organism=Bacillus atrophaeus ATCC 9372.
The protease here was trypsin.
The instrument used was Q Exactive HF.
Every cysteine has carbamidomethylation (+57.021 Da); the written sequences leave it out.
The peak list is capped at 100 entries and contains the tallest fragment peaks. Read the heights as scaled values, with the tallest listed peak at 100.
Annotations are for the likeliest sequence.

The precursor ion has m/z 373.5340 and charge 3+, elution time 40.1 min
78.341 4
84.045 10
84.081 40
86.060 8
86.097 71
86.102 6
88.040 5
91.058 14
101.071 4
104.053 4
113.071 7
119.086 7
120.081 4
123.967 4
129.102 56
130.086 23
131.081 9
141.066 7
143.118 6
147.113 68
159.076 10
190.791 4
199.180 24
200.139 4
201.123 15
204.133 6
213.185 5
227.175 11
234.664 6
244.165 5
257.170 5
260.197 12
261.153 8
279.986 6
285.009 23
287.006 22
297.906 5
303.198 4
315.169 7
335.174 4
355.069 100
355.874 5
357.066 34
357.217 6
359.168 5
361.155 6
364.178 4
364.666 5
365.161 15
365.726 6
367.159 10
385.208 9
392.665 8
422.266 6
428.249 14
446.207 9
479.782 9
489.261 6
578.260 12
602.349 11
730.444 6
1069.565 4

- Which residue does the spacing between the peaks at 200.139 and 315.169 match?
  The step is 115.030; aspartate (D) has residue mass 115.027 and matches it.

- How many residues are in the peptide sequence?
  It contains 10 residues.

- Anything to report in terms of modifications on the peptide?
  No modifications to list.

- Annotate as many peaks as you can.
  - 147.11: y1 +K
- 335.17: y3 +GM
- 578.26: y5 +DQ
- 200.14: b2 +AK
- 315.17: b3 +D
- 428.25: b4 +I
- 129.10: y1-H2O
- 130.09: y1-NH3
- 446.21: y4-NH3
- 84.05: imm. Q-NH3
- 84.08: imm. K-NH3
- 86.10: imm. L/I
- 88.04: imm. D
- 101.07: imm. Q
- 104.05: imm. M

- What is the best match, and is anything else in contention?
  AKDILDQGMK - very strong